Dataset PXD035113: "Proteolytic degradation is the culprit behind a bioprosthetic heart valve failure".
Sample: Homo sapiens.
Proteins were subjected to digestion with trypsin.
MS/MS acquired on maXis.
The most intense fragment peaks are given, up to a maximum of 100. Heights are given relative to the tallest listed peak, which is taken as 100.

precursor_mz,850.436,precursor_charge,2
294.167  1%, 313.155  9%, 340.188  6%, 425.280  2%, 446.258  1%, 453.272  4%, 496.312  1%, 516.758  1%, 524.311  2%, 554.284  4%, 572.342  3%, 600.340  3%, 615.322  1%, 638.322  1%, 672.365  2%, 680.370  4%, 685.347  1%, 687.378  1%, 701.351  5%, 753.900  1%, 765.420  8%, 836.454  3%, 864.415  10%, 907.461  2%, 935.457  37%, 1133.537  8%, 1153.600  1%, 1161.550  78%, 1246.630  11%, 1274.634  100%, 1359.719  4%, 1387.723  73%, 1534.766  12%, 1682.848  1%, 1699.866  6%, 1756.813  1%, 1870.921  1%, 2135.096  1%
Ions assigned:
313.155 → y2
765.420 → y6
836.454 → y7
294.167 → b2
554.284 → b4
701.351 → b5
864.415 → b6
935.457 → b7
516.758 → b8 2+
1161.550 → b9
1274.634 → b10
1387.723 → b11
1534.766 → b12
685.347 → b11-H2O 2+
907.461 → a7
1246.630 → a10
1359.719 → a11
1699.866 → parent
340.188 → int. PEL
453.272 → int. PELL
600.340 → int. PELLF
Hits:
* RHPYFYAPELLFF (confident, 99%)
PTMs: none | Elemental formula: C87H114N18O18 | Explained intensity: 92% | Bond coverage: 10 of 12 | Source protein: Albumin (ALB, P02768) | Location: 169-181 | Precursor neutral mass: 1698.857 Da | Specificity: one end was not made by the enzyme